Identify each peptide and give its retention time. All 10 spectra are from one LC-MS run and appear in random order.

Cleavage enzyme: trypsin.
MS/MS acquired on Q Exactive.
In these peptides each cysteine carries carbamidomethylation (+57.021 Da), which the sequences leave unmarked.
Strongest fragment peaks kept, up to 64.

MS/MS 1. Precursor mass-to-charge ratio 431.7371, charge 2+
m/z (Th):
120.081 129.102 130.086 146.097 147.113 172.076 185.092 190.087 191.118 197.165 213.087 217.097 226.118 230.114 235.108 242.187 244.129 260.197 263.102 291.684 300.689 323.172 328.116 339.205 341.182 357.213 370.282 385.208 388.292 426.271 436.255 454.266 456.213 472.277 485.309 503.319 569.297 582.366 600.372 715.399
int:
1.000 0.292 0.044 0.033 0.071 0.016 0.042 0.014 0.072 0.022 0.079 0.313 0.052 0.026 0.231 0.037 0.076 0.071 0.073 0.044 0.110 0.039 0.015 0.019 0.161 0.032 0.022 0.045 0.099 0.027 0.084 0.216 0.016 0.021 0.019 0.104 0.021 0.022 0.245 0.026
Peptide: FDPDKLK
Match confidence: 99%
Peak assignments:
120.081  Imm-F
129.102  y1-H2O
130.086  y1-NH3
147.113  y1
185.092  int. DP-CO
213.087  int. DP
235.108  a2
242.187  y2-H2O
244.129  int. DK
260.197  y2
263.102  b2
291.684  y5-H2O 2+
300.689  y5 2+
328.116  int. DPD
341.182  int. PDK
357.213  int. DKL
370.282  y3-H2O
388.292  y3
454.266  int. PDKL
485.309  y4-H2O
503.319  y4
582.366  y5-H2O
600.372  y5
715.399  y6
Recorded at 32.1 min

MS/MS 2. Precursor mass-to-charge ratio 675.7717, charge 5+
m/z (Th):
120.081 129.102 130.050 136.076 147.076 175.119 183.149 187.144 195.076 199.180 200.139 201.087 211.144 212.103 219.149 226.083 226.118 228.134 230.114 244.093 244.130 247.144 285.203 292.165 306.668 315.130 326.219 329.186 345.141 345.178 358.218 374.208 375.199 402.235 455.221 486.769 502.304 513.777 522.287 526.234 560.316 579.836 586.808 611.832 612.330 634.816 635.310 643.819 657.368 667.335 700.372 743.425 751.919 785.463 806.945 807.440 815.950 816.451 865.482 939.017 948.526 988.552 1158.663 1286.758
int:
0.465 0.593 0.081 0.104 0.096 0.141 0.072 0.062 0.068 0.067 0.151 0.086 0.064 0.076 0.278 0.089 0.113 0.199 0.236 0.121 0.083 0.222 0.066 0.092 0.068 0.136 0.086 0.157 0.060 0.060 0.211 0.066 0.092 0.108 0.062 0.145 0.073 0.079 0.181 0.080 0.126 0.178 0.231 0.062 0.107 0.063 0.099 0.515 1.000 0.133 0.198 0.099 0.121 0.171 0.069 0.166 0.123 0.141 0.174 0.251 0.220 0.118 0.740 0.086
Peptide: RKPM[Oxidation]TITQAENIVFVQTDKPIYKPGQTVR
Match confidence: 99%
Peak assignments:
120.081  Imm-F
136.076  Imm-Y
175.119  y1
183.149  int. PI-CO
200.139  int. NI-CO
201.087  int. AE
211.144  int. PI
212.103  int. TQ-H2O
219.149  int. VF-CO
226.083  int. EN-H2O
228.134  int. NI
230.114  int. TQ
244.093  int. EN
244.130  int. DK
247.144  int. VF
285.203  b2
292.165  int. YK
306.668  b5-H2O 2+
315.130  int. AEN
329.186  y6 2+
345.141  int. QTD
345.178  int. TDK
374.208  int. PIY
486.769  b8 2+
502.304  int. KPIY
513.777  b9-NH3 2+
522.287  b9 2+
560.316  y5
579.836  y10 2+
586.808  b10 2+
612.330  b5-H2O
635.310  b11-NH3 2+
657.368  y6
700.372  b12 2+
743.425  b6
751.919  y13 2+
785.463  y7
806.945  y14-H2O 2+
807.440  y14-NH3 2+
815.950  y14 2+
816.451  y14 2+ 13C
865.482  y15 2+
939.017  y16 2+
948.526  y8
988.552  y17 2+
1158.663  y10
1286.758  y11
Recorded at 58.7 min

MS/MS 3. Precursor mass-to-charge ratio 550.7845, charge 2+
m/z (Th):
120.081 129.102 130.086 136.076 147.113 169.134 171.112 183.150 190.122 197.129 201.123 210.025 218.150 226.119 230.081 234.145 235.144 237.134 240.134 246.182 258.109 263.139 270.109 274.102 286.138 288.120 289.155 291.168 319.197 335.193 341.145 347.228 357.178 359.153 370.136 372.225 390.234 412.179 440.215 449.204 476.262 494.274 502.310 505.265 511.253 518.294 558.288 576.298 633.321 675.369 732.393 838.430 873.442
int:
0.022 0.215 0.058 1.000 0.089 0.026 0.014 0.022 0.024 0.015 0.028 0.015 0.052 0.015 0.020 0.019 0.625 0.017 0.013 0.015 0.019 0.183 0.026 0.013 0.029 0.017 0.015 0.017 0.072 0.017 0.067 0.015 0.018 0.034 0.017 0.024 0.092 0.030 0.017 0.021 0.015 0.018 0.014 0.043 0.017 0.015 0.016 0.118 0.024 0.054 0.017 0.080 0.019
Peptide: YVYVADATAK
Match confidence: 99%
Peak assignments:
129.102  y1-H2O
130.086  y1-NH3
136.076  Imm-Y
147.113  y1
171.112  int. VA
201.123  y2-NH3
218.150  y2
235.144  a2
258.109  int. ADA
263.139  b2
270.109  int. DAT-H2O
286.138  int. VAD
288.120  int. DAT
319.197  y3
357.178  int. VADA
372.225  y4-H2O
390.234  y4
449.204  int. YVAD
505.265  y5
558.288  y6-H2O
576.298  y6
675.369  y7
838.430  y8
Recorded at 37.4 min

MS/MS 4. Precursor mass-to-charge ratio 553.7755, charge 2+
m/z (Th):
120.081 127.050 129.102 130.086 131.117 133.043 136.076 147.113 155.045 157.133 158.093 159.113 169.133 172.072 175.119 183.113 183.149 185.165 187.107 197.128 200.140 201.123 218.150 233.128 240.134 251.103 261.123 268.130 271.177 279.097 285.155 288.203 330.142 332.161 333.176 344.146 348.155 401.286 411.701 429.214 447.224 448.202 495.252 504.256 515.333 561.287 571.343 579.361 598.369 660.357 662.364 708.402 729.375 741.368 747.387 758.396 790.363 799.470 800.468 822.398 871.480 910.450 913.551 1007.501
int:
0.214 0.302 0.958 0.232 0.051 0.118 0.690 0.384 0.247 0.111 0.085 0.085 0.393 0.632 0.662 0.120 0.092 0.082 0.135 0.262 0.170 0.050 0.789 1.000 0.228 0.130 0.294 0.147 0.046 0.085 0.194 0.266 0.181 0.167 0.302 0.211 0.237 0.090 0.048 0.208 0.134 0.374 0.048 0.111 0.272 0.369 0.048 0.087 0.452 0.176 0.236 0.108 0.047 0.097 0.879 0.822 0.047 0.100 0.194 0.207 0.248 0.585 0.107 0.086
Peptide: GNLCM[Oxidation]NILR
Match confidence: 99%
Peak assignments:
133.043  Imm-C(cam)
155.045  b2-NH3
158.093  y1-NH3
172.072  b2
175.119  y1
268.130  b3-NH3
271.177  y2-NH3
285.155  b3
288.203  y2
401.286  y3
411.701  y6 2+
515.333  y4
598.369  y5-CH4SO
662.364  y5
758.396  y6-CH4SO
822.398  y6
871.480  y7-CH4SO
Recorded at 47.2 min

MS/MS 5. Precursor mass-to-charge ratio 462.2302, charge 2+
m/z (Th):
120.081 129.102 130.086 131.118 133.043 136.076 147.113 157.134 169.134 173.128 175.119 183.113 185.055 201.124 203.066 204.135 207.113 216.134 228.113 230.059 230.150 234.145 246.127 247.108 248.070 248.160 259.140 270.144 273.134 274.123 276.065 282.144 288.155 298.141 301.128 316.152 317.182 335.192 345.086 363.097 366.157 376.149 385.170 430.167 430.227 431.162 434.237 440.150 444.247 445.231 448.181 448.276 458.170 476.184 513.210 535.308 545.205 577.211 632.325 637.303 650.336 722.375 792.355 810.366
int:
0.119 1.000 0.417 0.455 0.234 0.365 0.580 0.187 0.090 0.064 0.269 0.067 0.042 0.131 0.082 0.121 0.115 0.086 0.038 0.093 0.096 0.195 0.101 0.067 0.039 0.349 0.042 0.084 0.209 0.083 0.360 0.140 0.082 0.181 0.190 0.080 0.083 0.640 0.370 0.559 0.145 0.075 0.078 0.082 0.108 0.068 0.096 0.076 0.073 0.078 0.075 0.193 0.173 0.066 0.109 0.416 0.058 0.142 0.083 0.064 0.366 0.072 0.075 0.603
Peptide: ICDSLSTK
Match confidence: 99%
Peak assignments:
129.102  y1-H2O
130.086  y1-NH3
133.043  Imm-C(cam)
147.113  y1
230.150  y2-H2O
246.127  a2
248.160  y2
270.144  int. SLS-H2O
274.123  b2
288.155  int. SLS
298.141  int. DSL-H2O
316.152  int. DSL
317.182  y3-H2O
335.192  y3
345.086  int. CDS-H2O
363.097  int. CDS
448.276  y4
458.170  b4-H2O
476.184  b4
535.308  y5
632.325  y6-H2O
650.336  y6
792.355  y7-H2O
810.366  y7
Recorded at 28.5 min

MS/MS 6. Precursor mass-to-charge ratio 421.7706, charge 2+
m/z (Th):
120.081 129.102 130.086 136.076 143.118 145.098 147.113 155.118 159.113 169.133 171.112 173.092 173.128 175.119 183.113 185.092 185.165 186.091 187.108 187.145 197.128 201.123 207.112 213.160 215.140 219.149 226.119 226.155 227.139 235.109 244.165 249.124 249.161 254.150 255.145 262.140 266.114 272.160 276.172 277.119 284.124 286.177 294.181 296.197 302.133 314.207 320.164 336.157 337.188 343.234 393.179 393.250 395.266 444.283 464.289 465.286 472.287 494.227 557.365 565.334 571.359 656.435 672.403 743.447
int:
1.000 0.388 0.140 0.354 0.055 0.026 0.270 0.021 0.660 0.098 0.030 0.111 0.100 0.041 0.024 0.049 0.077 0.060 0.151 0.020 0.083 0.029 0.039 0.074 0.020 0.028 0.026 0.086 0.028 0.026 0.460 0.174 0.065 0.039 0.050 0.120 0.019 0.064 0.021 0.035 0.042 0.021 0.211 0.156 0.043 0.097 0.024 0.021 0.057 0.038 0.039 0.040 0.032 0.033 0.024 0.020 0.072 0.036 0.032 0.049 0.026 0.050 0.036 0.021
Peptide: SVVLTVPK
Match confidence: 99%
Peak assignments:
129.102  y1-H2O
130.086  y1-NH3
147.113  y1
159.113  a2
187.108  b2
226.155  y2-H2O
227.139  y2-NH3
244.165  y2
286.177  b3
296.197  int. VLT-H2O
314.207  int. VLT
343.234  y3
444.283  y4
557.365  y5
656.435  y6
Recorded at 48.3 min

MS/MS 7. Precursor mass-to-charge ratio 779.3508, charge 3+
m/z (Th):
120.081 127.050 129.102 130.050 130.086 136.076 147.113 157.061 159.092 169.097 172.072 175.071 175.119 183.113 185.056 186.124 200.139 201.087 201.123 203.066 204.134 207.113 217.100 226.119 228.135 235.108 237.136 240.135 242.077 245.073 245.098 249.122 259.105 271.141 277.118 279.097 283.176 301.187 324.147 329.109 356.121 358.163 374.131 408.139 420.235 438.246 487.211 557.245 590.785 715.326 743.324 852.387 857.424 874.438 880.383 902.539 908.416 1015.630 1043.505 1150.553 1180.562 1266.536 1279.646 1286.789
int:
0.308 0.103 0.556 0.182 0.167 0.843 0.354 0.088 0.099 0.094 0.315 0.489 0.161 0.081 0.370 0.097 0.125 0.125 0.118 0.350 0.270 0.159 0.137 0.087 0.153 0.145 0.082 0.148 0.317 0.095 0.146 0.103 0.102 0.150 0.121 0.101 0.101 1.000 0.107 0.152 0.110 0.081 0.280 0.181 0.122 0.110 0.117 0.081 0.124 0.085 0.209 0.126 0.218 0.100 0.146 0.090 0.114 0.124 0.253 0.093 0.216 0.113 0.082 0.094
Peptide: DSGNIEDYYVHWYQQHPGK
Match confidence: 99%
Peak assignments:
129.102  y1-H2O
130.086  y1-NH3
136.076  Imm-Y
147.113  y1
159.092  Imm-W
172.072  int. GN
175.071  a2
185.056  b2-H2O
186.124  y2-H2O
200.139  int. NI-CO
203.066  b2
204.134  y2
228.135  int. NI
237.136  int. VH
242.077  b3-H2O
259.105  int. SGN
279.097  int. DY
283.176  y3-H2O
301.187  y3
324.147  int. HW
356.121  b4-H2O
358.163  int. IED
374.131  b4
408.139  int. EDY
420.235  y4-H2O
438.246  y4
487.211  b5
557.245  int. YQQH
590.785  y9 2+
852.387  y13-NH3 2+
857.424  y7
1043.505  y8
1180.562  y9
Recorded at 64.2 min

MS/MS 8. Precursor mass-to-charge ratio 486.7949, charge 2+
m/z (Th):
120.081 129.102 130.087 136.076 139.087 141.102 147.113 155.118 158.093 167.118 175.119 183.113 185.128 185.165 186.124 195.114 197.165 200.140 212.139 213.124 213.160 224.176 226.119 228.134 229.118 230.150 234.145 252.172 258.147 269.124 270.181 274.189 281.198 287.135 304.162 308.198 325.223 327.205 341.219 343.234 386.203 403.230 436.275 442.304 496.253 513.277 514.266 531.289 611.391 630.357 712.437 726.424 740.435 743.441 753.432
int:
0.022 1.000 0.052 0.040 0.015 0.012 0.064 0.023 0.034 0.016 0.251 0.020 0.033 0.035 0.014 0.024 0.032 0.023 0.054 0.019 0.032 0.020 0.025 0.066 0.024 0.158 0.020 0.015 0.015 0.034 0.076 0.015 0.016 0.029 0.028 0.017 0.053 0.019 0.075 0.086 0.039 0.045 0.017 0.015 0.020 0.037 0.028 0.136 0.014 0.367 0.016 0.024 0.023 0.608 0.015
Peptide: TKLVQVER
Match confidence: 99%
Peak assignments:
158.093  y1-NH3
175.119  y1
185.165  int. LV-CO
200.140  int. VQ-CO
212.139  b2-H2O
213.124  b2-NH3
213.160  int. LV
228.134  int. VQ
229.118  int. VE
230.150  b2
287.135  y2-NH3
304.162  y2
325.223  b3-H2O
327.205  int. VQV
341.219  int. LVQ
343.234  b3
386.203  y3-NH3
403.230  y3
436.275  y7 2+
442.304  b4
513.277  y4-H2O
514.266  y4-NH3
531.289  y4
630.357  y5
743.441  y6
Recorded at 28.5 min

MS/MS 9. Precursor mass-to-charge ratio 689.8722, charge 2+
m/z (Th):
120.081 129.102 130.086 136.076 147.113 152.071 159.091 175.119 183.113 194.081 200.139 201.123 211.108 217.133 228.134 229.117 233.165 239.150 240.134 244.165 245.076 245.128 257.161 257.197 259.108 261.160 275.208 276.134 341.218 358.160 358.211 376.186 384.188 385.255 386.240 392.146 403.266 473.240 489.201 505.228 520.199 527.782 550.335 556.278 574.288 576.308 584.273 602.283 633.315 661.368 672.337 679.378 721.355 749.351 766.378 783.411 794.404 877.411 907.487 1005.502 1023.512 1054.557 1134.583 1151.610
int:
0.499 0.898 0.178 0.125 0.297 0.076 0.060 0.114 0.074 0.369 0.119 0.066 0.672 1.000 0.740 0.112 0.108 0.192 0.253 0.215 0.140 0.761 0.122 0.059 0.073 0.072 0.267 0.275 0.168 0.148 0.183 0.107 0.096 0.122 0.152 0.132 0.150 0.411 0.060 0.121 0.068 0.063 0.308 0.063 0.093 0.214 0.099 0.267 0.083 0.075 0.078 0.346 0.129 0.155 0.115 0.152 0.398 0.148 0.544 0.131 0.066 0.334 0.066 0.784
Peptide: VQPFLDEFQKK
Match confidence: 99%
Peak assignments:
120.081  Imm-F
129.102  y1-H2O
130.086  y1-NH3
147.113  y1
200.139  a2
201.123  int. LD-CO
211.108  b2-NH3
217.133  int. PF-CO
228.134  b2
229.117  int. LD
233.165  int. FL-CO
245.076  int. DE
245.128  int. PF
257.161  int. QK
257.197  y2-H2O
261.160  int. FL
275.208  y2
276.134  int. FQ
358.160  int. LDE
358.211  int. PFL
376.186  int. FLD
385.255  y3-H2O
386.240  y3-NH3
392.146  int. DEF
403.266  y3
473.240  int. PFLD
505.228  int. FLDE
527.782  y8 2+
550.335  y4
576.308  y9 2+
602.283  int. PFLDE
661.368  y5-H2O
679.378  y5
749.351  int. PFLDEF
794.404  y6
907.487  y7
1054.557  y8
1134.583  y9-NH3
1151.610  y9
Recorded at 55.8 min

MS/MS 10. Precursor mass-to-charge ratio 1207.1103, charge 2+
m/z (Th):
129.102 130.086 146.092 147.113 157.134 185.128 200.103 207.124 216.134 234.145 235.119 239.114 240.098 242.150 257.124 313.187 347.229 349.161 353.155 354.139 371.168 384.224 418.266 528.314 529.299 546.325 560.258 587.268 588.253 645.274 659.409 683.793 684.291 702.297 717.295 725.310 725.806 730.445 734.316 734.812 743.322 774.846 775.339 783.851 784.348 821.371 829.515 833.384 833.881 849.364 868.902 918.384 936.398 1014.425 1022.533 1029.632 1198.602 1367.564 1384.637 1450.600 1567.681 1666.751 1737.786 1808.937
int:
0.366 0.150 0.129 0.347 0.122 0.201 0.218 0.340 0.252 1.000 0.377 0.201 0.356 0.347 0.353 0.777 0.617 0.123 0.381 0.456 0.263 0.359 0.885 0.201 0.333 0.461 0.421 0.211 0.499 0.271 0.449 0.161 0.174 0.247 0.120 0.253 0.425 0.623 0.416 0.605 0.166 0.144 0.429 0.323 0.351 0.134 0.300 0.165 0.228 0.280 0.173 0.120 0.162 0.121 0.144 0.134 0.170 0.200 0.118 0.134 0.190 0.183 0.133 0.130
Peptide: QQNPHGGFSSTQDTVVALQALSK
Match confidence: 99%
Peak assignments:
129.102  y1-H2O
130.086  y1-NH3
147.113  y1
157.134  int. AL-CO
185.128  int. AL
200.103  int. QA
207.124  int. PH-CO
216.134  y2-H2O
234.145  y2
235.119  int. PH
239.114  b2-H2O
240.098  b2-NH3
242.150  int. LQ
257.124  b2
313.187  int. ALQ
347.229  y3
349.161  int. NPH
353.155  b3-H2O
354.139  b3-NH3
371.168  b3
384.224  int. ALQA
418.266  y4
528.314  y5-H2O
529.299  y5-NH3
546.325  y5
587.268  b5-H2O
588.253  b5-NH3
645.274  b6-NH3
659.409  y6
683.793  b13-H2O 2+
684.291  b13-NH3 2+
702.297  b7-NH3
730.445  y7
734.316  b14-H2O 2+
734.812  b14-NH3 2+
743.322  b14 2+
783.851  b15-H2O 2+
784.348  b15-NH3 2+
829.515  y8
833.384  b16-H2O 2+
833.881  b16-NH3 2+
849.364  b8-NH3
868.902  b17-H2O 2+
936.398  b9-NH3
1029.632  y10
1198.602  p-NH3 2+
1367.564  b13-NH3
1567.681  b15-NH3
1666.751  b16-NH3
1737.786  b17-NH3
1808.937  y18
Recorded at 65.5 min